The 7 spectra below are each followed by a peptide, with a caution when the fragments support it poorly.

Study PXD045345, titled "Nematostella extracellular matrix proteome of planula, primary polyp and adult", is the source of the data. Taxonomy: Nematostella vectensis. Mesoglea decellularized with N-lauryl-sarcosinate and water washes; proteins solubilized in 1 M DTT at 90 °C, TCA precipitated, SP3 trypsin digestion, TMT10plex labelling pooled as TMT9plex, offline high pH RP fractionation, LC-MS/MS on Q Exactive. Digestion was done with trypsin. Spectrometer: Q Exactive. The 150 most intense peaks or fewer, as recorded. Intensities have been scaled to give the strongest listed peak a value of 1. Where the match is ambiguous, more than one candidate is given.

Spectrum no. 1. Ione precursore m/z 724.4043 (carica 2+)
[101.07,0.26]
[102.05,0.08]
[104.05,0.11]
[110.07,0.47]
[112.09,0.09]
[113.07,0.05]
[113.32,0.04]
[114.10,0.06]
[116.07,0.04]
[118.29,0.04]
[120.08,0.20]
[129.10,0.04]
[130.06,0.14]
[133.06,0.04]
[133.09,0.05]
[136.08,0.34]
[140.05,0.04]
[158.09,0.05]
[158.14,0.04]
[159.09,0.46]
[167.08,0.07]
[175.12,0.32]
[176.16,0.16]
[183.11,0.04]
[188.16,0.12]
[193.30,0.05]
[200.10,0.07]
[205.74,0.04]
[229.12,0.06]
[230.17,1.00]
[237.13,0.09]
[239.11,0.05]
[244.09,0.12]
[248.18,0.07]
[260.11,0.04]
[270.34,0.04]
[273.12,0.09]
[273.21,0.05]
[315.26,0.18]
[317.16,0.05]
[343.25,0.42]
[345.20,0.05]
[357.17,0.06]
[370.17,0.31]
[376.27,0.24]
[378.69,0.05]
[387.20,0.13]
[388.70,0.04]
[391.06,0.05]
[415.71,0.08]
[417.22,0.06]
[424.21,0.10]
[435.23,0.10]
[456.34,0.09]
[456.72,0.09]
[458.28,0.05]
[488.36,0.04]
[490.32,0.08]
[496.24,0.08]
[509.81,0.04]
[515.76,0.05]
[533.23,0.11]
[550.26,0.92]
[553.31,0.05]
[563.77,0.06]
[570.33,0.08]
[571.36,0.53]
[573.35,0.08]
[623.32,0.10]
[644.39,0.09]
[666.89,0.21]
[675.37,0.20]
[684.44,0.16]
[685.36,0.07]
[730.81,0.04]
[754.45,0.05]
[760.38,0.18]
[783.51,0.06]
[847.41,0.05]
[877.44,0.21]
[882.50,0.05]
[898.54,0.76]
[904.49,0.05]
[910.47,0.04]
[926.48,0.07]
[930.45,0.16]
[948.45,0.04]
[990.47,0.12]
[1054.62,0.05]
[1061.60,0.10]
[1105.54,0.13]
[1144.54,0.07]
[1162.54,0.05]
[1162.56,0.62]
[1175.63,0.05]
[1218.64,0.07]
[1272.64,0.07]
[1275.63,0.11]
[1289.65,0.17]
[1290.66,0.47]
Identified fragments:
112.09	imm(R-NH3)
136.08	imm(Y)
230.17	whole tag
273.12	y(2)-NH3+
315.26	a(1)+
343.25	b(1)+
370.17	y(3)-NH3+
387.20	y(3)+
417.22	YPR internal
456.34	b(2)+
533.23	y(4)-NH3+
550.26	y(4)+
571.36	b(3)+
684.44	b(4)+
783.51	b(5)+
877.44	y(7)+
898.54	b(6)+
1061.60	b(7)+
1105.54	y(9)+
Top hit: (tmt)-LIDIVDYPRD
Confidence in the match: highly likely
Lower-ranked matches: none found
Molecular formula: C63[13C]4H107N14[15N]O20; Taxon: Nematostella vectensis

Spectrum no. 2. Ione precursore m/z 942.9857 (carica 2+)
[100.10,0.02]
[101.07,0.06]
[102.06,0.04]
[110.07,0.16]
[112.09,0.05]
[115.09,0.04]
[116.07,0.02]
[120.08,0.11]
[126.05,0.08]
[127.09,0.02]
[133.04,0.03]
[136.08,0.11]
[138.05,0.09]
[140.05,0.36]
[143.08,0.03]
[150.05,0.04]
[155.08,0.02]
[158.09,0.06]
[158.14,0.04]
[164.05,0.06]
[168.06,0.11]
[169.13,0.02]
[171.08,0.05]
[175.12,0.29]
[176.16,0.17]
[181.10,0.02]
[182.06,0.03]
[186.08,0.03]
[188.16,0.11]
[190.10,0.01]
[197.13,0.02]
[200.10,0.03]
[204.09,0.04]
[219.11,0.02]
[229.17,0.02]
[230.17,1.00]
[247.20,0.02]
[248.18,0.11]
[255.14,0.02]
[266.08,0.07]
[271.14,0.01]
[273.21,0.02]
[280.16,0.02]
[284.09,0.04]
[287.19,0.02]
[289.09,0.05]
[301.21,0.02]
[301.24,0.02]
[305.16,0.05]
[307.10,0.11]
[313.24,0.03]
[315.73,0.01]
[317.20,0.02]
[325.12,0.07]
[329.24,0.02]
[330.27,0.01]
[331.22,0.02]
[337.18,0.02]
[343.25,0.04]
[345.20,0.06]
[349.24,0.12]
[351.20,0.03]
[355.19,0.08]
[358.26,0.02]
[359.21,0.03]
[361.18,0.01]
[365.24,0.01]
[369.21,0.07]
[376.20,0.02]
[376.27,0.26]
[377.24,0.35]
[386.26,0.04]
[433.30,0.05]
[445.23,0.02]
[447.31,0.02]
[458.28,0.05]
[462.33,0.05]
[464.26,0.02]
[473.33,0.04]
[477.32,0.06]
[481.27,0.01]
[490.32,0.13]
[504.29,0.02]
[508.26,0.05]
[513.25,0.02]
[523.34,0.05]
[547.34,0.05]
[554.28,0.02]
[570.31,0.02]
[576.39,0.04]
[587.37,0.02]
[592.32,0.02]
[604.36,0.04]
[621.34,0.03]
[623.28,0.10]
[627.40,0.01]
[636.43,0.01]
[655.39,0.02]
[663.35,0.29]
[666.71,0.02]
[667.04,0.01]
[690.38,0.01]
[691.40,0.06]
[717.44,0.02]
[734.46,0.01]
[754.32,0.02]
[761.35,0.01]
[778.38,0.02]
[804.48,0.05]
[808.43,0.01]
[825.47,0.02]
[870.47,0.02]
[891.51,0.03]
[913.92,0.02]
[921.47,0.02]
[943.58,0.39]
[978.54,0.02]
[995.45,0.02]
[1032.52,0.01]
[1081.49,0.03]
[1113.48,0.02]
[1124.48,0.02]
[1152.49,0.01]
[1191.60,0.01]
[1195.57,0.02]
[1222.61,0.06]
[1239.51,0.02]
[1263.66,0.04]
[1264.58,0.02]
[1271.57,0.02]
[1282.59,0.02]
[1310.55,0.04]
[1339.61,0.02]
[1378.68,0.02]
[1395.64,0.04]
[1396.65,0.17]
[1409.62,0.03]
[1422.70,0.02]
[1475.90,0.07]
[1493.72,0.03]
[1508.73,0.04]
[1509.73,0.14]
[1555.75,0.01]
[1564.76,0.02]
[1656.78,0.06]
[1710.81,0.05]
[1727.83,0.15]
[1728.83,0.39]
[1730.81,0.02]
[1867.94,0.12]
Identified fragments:
101.07	imm(Q)
102.06	imm(E)
112.09	imm(R-NH3)
120.08	imm(F)
158.09	y(1)-NH3+
175.12	y(1)+
230.17	whole tag
271.14	AQA internal
305.16	y(2)-NH3+
349.24	a(1)+
376.20	y(3)-NH3+
377.24	b(1)+
462.33	a(2)+
464.26	y(4)+
490.32	b(2)+
547.34	b(3)+
592.32	y(5)+
604.36	b(4)+
663.35	y(6)+
691.40	b(5)+
761.35	y(7)-NH3+
778.38	y(7)+
804.48	b(6)+
891.51	b(7)+
978.54	b(8)+
1081.49	y(10)+
1222.61	b(10)+
1264.58	y(12)-NH3+
1395.64	y(14)+
1508.73	y(15)+
Top hit: (tmt)-FIGGSLSSEDAQAAFR
Confidence in the match: almost certain
Lower-ranked matches: none found
Molecular formula: C80[13C]4H130N21[15N]O27; Taxon: Nematostella vectensis

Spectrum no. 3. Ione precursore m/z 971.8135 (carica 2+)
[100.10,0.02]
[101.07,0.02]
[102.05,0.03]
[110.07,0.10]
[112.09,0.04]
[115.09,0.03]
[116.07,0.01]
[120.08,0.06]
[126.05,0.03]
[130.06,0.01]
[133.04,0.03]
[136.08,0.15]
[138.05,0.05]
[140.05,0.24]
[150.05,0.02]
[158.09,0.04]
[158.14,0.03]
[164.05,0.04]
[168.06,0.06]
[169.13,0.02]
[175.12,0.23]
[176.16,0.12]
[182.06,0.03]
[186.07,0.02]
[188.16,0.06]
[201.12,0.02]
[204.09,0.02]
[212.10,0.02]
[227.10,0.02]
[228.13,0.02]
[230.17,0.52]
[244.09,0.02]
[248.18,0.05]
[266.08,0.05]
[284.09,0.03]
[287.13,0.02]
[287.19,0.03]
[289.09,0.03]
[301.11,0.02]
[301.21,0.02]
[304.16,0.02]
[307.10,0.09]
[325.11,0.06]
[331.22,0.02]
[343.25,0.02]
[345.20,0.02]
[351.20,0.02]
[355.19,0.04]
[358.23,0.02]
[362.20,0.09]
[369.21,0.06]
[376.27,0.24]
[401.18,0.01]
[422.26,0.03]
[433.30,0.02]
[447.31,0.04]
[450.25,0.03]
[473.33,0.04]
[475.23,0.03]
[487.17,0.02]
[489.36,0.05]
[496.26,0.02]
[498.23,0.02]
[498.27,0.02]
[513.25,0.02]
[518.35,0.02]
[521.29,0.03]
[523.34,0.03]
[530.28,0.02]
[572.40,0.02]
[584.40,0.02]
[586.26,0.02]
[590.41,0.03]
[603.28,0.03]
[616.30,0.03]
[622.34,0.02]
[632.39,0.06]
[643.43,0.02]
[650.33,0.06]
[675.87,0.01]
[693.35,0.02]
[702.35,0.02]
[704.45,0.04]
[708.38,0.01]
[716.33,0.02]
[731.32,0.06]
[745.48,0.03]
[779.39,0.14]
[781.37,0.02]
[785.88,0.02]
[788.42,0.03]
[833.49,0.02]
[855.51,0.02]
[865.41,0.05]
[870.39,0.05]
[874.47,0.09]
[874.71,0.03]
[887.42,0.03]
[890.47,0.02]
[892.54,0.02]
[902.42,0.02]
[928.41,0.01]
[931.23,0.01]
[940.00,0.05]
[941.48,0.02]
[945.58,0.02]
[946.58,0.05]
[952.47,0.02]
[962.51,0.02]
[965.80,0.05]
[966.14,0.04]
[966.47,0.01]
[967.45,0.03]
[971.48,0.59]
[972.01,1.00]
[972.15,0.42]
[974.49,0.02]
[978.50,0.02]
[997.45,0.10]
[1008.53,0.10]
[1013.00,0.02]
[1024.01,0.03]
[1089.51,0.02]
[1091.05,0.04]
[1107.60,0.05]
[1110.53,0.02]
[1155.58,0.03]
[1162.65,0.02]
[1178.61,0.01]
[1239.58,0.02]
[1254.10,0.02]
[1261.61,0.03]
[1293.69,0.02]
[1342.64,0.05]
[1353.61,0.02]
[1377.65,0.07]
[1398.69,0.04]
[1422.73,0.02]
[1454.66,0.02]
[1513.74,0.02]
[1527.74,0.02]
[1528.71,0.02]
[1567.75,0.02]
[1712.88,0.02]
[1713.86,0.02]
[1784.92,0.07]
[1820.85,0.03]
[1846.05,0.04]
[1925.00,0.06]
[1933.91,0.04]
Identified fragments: no ion series assigned
Top hit: not identified

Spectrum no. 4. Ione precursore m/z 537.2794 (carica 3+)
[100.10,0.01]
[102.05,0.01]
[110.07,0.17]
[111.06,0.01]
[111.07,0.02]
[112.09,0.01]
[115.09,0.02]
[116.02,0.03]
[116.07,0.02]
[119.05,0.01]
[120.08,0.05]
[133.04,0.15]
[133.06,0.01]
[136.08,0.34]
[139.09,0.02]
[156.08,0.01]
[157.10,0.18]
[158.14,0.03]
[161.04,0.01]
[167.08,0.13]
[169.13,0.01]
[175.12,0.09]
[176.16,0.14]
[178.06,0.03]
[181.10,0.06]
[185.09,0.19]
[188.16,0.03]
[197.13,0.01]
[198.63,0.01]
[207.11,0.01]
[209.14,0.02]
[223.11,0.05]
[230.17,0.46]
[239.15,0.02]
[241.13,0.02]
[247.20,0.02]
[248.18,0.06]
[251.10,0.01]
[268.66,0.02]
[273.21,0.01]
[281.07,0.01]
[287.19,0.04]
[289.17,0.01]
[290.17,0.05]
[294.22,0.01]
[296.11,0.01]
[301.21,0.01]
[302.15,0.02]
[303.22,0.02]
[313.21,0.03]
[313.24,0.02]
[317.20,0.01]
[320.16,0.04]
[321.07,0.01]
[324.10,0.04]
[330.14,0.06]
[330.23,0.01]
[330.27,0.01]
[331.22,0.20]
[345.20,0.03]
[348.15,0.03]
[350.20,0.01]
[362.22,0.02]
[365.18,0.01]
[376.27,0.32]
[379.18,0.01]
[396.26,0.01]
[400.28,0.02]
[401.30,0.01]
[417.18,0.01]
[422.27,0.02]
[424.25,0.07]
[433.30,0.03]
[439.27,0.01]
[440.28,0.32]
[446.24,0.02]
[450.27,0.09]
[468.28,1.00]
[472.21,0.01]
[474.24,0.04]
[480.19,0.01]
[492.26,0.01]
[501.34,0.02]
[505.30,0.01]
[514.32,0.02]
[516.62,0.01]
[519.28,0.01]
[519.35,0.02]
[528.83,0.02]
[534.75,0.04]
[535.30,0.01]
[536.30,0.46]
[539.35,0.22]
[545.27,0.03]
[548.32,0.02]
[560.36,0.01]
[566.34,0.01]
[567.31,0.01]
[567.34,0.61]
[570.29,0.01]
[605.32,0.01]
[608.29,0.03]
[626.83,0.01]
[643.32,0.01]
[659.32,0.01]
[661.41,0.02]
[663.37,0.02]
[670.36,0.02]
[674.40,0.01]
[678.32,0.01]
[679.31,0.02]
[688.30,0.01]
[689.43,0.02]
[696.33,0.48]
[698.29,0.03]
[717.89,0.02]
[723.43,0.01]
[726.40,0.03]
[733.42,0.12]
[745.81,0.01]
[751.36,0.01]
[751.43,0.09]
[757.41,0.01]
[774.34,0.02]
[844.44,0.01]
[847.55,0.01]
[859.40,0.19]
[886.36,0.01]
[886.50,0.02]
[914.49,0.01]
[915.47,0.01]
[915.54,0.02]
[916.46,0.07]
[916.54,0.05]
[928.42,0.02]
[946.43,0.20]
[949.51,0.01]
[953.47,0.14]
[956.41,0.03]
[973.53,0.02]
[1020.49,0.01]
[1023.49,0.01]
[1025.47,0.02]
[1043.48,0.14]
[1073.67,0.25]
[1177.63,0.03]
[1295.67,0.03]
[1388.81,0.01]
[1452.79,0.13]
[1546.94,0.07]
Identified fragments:
110.07	imm(H)
111.07	imm(H) M+1
133.04	imm(C(cam))
136.08	imm(Y)
157.10	PS-CO internal
167.08	PS-H2O internal
169.13	VP-CO internal
185.09	PS internal
197.13	VP internal
223.11	SY-CO internal
230.17	whole tag
251.10	SY internal
268.66	y(2)++
296.11	YC(cam)-CO internal
303.22	a(1)+
321.07	C(cam)C(cam) internal
324.10	YC(cam) internal
330.14	PSY-H2O internal
331.22	b(1)+
348.15	PSY internal
376.27	y(1)+
440.28	a(2)+
450.27	b(2)-H2O+
468.28	b(2)+
519.28	y(2)-NH3+
539.35	a(3)+
567.34	b(3)+
678.32	y(3)-H2O+
679.31	y(3)-NH3+
696.33	y(3)+
723.43	a(5)+
733.42	b(5)-H2O+
751.43	b(5)+
859.40	y(4)+
886.50	a(6)+
914.49	b(6)+
928.42	y(5)-H2O+
946.43	y(5)+
1025.47	y(6)-H2O+
1043.48	y(6)+
Top hit: (tmt)-THVPSYC(cam)C(cam)K(tmt)
Confidence in the match: almost certain
Lower-ranked matches: none found
Molecular formula: C64[13C]8H114N16[15N]2O19S2; Taxon: Nematostella vectensis

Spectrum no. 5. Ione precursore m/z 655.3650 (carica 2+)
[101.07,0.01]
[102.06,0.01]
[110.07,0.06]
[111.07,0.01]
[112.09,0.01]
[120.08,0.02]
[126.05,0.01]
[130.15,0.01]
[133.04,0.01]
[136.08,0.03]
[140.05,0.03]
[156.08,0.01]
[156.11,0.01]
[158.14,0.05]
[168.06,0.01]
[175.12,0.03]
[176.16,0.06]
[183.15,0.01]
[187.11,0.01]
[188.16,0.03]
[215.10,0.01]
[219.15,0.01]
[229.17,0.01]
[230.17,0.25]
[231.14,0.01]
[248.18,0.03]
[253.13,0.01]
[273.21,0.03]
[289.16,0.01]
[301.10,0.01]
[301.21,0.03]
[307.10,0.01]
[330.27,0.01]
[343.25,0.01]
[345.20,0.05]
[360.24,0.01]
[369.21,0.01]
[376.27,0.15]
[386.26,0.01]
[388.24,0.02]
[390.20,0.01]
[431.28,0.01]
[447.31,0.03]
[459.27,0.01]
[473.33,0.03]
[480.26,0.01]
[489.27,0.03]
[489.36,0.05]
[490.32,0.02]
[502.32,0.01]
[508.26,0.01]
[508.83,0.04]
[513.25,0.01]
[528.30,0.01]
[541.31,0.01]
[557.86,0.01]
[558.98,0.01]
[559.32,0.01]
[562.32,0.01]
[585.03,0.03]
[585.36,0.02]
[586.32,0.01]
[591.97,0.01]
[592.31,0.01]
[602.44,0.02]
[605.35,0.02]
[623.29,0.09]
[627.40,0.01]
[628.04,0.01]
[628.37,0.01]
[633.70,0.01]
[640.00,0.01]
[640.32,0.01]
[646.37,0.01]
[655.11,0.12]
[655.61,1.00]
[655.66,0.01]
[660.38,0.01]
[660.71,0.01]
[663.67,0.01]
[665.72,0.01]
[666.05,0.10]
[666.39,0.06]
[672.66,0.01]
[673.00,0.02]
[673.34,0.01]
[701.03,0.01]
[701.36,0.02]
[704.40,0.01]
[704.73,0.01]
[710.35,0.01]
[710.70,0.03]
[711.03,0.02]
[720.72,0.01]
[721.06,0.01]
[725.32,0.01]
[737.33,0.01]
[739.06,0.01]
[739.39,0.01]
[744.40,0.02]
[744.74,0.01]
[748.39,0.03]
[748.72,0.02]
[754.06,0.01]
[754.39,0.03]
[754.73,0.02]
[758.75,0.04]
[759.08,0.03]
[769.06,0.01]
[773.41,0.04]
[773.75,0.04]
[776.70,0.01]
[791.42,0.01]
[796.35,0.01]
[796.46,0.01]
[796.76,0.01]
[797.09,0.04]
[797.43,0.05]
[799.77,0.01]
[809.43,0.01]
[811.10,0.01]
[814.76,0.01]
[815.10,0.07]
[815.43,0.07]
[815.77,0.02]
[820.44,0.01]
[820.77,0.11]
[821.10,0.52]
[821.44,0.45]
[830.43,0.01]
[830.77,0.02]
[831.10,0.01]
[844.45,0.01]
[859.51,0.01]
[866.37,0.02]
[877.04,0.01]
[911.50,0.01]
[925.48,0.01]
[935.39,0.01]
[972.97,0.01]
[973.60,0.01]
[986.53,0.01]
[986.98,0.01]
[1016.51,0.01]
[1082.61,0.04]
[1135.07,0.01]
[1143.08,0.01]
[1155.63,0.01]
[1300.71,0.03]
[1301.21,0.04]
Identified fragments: no ion series assigned
Top hit: unidentified

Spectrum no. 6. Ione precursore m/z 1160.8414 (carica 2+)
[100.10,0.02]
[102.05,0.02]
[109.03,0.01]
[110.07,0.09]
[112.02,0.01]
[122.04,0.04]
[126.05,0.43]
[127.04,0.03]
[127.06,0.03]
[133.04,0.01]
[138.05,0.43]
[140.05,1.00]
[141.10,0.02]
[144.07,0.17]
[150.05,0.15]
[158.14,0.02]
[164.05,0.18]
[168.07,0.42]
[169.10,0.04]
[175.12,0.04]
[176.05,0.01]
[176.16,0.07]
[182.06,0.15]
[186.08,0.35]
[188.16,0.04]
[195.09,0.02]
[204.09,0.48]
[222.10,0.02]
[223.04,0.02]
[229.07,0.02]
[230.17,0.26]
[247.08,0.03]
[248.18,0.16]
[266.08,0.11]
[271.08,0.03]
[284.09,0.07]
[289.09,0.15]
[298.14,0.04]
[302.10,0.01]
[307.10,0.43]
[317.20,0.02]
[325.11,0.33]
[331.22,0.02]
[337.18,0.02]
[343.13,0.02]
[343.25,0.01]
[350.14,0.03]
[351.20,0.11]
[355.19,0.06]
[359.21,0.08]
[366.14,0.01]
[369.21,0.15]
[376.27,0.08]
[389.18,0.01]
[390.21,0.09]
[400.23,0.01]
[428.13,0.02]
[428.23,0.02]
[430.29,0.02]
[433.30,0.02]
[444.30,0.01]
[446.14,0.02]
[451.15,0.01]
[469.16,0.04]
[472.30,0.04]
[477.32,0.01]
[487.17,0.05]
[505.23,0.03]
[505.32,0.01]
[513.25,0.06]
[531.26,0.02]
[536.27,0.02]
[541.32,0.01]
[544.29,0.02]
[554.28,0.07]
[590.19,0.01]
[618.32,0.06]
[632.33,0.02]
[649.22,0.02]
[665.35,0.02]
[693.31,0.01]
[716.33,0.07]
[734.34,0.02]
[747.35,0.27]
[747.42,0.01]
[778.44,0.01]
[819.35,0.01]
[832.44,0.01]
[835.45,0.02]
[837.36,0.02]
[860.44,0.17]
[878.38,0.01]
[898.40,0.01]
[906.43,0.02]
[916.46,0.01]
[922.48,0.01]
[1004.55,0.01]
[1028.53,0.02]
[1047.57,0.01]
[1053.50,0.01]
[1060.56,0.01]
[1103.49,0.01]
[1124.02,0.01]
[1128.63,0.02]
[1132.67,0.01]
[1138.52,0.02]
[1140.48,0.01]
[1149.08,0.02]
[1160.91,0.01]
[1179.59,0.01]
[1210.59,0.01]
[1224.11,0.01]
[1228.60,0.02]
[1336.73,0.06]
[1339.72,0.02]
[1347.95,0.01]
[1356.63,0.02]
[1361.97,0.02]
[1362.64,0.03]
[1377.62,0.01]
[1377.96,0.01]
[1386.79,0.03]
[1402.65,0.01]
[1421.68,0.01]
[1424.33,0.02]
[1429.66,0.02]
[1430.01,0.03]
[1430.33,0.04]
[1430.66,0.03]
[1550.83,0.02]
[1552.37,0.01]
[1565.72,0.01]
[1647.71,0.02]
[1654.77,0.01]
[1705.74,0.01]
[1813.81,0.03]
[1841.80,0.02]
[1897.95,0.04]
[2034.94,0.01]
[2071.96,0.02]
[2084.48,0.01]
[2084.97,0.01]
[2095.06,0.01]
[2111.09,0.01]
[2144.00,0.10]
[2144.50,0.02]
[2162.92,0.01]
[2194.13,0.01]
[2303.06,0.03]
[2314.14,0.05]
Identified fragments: no ion series assigned
Top hit: not identified

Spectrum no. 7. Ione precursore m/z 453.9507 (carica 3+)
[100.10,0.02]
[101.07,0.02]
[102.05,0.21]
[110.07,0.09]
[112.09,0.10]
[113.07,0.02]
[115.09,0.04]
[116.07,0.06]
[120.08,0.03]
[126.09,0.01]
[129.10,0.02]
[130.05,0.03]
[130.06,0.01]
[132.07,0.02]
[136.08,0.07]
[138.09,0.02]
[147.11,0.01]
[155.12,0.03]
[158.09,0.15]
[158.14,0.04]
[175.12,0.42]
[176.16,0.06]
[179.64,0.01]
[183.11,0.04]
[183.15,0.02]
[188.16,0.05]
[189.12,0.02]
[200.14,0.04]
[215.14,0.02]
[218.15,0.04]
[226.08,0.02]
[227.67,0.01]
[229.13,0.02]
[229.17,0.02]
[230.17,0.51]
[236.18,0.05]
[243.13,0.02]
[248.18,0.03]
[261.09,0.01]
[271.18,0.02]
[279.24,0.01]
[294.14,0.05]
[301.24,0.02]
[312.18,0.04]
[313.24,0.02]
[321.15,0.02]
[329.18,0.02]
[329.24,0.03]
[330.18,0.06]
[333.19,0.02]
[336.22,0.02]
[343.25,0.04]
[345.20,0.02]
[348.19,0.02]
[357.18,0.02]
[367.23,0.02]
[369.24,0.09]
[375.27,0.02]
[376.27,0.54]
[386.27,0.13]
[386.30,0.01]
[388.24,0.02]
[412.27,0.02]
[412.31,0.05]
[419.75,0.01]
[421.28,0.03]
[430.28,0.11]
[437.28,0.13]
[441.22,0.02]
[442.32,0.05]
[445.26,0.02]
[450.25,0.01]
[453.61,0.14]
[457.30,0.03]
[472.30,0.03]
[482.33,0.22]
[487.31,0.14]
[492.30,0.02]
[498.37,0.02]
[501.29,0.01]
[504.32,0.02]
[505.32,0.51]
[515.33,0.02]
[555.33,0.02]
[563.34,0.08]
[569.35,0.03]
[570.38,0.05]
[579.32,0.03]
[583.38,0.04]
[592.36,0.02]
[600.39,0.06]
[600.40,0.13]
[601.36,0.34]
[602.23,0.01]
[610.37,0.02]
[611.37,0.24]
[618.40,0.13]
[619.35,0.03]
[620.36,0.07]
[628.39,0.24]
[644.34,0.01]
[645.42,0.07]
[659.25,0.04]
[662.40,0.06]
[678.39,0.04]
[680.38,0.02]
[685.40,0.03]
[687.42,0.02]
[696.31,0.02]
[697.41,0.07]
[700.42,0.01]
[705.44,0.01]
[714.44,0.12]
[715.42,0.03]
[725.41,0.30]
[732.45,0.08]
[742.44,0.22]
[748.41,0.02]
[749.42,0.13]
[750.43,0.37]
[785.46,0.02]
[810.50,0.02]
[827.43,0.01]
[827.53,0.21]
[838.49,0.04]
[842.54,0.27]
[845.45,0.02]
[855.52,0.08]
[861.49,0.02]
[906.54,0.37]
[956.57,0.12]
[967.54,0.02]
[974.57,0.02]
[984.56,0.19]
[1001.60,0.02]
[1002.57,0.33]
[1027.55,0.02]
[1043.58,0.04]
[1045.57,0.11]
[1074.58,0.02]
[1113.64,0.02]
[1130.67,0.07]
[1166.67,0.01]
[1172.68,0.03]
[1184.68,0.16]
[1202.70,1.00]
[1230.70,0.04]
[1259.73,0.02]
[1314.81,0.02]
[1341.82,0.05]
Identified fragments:
102.05	imm(E)
112.09	imm(R-NH3)
230.17	whole tag
357.18	LEN internal
376.27	y(1)+
386.27	b(1)+
419.75	b(5)-NH3++
482.33	b(2)-NH3+
487.31	y(2)-H2O+
505.32	y(2)+
600.39	y(3)-H2O+
600.40	a(3)+
611.37	b(3)-NH3+
618.40	y(3)+
628.39	b(3)+
714.44	a(4)+
715.42	y(4)-NH3+
725.41	b(4)-NH3+
732.45	y(4)+
742.44	b(4)+
827.53	a(5)+
838.49	b(5)-NH3+
855.52	b(5)+
861.49	y(5)+
956.57	a(6)+
967.54	b(6)-NH3+
974.57	y(6)+
984.56	b(6)+
Top hit: (tmt)-RLENLEK(tmt)
Confidence in the match: highly likely
Lower-ranked matches: none found
Molecular formula: C54[13C]8H108N14[15N]2O17; Taxon: Nematostella vectensis